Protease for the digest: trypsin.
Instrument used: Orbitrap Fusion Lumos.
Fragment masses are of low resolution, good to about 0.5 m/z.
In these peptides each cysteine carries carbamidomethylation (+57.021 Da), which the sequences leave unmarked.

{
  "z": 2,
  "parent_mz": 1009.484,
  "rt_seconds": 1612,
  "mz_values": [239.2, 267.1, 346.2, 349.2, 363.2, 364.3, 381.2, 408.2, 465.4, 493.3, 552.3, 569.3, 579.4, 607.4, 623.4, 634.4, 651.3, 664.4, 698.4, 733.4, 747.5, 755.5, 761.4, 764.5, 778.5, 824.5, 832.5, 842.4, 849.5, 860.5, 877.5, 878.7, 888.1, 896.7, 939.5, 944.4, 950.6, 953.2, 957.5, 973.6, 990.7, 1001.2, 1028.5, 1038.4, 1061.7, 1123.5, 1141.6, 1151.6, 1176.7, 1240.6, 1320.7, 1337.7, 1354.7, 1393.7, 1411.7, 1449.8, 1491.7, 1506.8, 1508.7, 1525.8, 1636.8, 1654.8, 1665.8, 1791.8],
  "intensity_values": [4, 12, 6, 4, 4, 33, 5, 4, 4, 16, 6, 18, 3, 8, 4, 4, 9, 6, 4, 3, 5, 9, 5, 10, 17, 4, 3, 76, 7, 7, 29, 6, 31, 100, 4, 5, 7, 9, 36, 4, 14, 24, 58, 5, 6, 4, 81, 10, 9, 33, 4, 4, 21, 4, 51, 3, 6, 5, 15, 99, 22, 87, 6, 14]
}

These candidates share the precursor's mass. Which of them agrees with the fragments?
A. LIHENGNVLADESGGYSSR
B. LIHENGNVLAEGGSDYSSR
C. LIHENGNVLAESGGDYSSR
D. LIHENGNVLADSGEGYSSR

D (LIHENGNVLADSGEGYSSR).

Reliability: secure, 99%
Fragment assignments:
- 896.7: y17++
- 1525.8: y15+
- 1654.8: y16+
- 1141.6: y11+
- 842.4: y8+
- 1028.5: y10+
- 1411.7: y14+
- 957.5: y9+
- 364.3: b3+
- 1240.6: y12+
- 877.5: b8+
- 1636.8: y16-H2O+
- 1354.7: y13+
- 569.3: y5+
- 778.5: b7+
- 493.3: b4+
- 1508.7: y15-NH3+
- 990.7: b9+
- 1791.8: y17+
- 1176.7: b11+
- 953.2: y18++
- 755.5: y7+
- 607.4: b5+
- 849.5: a8+
- 860.5: b8-NH3+
- 664.4: b6+
- 552.3: y5-NH3+
- 878.7: b8+ isotope
- 346.2: b3-H2O+
- 1061.7: b10+
- 1506.8: b15+
- 761.4: b7-NH3+
- 465.4: a4+
- 1123.5: y11-H2O+
- 349.2: y3+
- 939.5: y9-H2O+
- 1393.7: y14-H2O+
- 973.6: b9-NH3+
- 1337.7: y13-NH3+
- 1320.7: b13+
- 698.4: y6+
- 824.5: y8-H2O+
- 579.4: a5+
- 1449.8: b14+